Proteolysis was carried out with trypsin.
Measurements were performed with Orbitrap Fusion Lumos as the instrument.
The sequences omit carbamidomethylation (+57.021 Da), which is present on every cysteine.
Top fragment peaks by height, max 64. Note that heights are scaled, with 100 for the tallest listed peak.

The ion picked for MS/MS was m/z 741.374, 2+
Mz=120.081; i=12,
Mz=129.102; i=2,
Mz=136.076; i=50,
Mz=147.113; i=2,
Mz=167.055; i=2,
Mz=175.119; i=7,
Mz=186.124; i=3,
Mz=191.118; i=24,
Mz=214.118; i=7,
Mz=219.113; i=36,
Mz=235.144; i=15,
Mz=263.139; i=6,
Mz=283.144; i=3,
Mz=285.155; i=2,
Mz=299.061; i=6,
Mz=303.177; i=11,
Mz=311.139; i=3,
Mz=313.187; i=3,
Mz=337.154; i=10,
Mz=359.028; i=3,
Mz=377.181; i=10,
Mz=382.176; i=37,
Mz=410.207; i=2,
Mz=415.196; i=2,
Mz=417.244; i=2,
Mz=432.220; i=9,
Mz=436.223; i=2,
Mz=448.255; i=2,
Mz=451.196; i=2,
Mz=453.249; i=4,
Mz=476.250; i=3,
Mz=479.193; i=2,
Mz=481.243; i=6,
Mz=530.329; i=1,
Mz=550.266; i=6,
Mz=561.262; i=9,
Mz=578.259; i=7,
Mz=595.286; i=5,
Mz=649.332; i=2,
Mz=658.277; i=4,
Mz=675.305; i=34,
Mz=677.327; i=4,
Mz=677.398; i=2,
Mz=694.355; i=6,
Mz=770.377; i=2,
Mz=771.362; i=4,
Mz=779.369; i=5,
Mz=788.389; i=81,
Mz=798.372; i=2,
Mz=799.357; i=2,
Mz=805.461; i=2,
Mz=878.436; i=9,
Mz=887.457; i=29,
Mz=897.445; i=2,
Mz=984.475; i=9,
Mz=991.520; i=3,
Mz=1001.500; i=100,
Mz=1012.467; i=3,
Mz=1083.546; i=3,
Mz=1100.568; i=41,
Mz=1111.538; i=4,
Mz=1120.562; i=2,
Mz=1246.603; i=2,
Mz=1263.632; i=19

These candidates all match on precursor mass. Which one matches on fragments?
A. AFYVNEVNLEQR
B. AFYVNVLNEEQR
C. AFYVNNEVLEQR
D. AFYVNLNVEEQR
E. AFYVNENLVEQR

The answer is B. Matched b and y ion counts: 11 for A, 15 for B, 11 for C, 12 for D and 11 for E.

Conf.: 0.99
Annotated peaks: 120.081 = F immonium, 136.076 = Y immonium, 175.119 = y1, 186.124 = int. VN-28, 191.118 = a2, 214.118 = int. VN, 219.113 = b2, 235.144 = int. YV-28, 263.139 = int. YV, 283.144 = int. FY-28, 303.177 = y2, 311.139 = int. FY, 313.187 = int. VNV, 377.181 = int. YVN, 382.176 = b3, 410.207 = int. FYV, 415.196 = y3-17, 432.220 = y3, 453.249 = a4, 476.250 = int. YVNV, 481.243 = b4, 561.262 = y4, 578.259 = b5-17, 595.286 = b5, 658.277 = y5-17, 675.305 = y5, 677.327 = b6-17, 694.355 = b6, 770.377 = y6-18, 771.362 = y6-17, 788.389 = y6, 887.457 = y7, 984.475 = y8-17, 1001.500 = y8, 1083.546 = y9-17, 1100.568 = y9, 1246.603 = y10-17, 1263.632 = y10